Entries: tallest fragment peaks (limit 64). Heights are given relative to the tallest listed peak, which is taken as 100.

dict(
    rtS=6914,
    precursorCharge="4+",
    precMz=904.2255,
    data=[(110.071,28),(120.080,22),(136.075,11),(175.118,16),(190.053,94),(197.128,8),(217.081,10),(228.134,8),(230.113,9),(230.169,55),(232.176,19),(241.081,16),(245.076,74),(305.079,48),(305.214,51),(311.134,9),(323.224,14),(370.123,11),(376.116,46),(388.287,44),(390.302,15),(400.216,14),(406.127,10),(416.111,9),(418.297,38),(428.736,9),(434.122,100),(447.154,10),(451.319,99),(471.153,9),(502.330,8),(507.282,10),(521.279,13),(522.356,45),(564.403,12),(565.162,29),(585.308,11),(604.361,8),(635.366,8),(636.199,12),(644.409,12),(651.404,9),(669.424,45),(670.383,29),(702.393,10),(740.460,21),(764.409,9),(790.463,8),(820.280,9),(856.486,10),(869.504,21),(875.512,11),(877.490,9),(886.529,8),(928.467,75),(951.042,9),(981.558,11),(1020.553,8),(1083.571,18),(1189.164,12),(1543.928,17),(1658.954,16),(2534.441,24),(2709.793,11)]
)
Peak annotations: y1 +K[+304.2071] 451.319, y2 +A 522.356, y3 +F 669.424, y4 +A 740.460, y5 +E 869.504, y6^2+ +K[+304.2071] 651.404, y8 +EL 1543.928, y9 +D 1658.954, y10^2+ +L 886.529, y11^2+ +E 951.042, b1 +[+42.0106]-M[+15.9949] 190.053, b2 +D 305.079, b3 +E 434.122, b4 +M 565.162, b5 +A 636.199, b2-64 241.081, b3-64 370.123, b3-18 416.111, b7-18 820.280, a3 406.127, internal-DE-28 217.081, internal-TQ 230.113, internal-DE 245.076, internal-DEM 376.116, internal-DEMA 447.154, internal-SK[+304.2071]D 635.366, internal-SK[+304.2071]DE 764.409, internal-K[+304.2071]DEL 790.463, imm(F) 120.080, intact tag 305.214
Interpretation: [+42.0106]-M[+15.9949]DEMATTQISK[+304.2071]DELDELK[+304.2071]EAFAK[+304.2071]
P(correct): 0.99
Alternatives: nothing close
Modified residues: acetylation on the N-terminus, oxidation on M1, a TMTpro tag on K11, a TMTpro tag on K18 and a TMTpro tag on K23
Chemical formula: C138[13C]21H260N30[15N]6O53S2
Precursor mass error: +0.1 ppm
Matched intensity: 60%
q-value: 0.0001
From protein: Plastin-3 (Pls3, Q99K51)
Taxon: Mus musculus
Stretches of unproven order: T6-D12, E16-L17

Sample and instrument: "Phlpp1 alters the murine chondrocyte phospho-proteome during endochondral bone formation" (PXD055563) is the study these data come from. Source organism: Mus musculus. Experimental condition: material: chondrocytes; extract: total protein (unenriched); fraction: 11. Protease: trypsin. Tandem mass spectra were obtained on Orbitrap Fusion Lumos.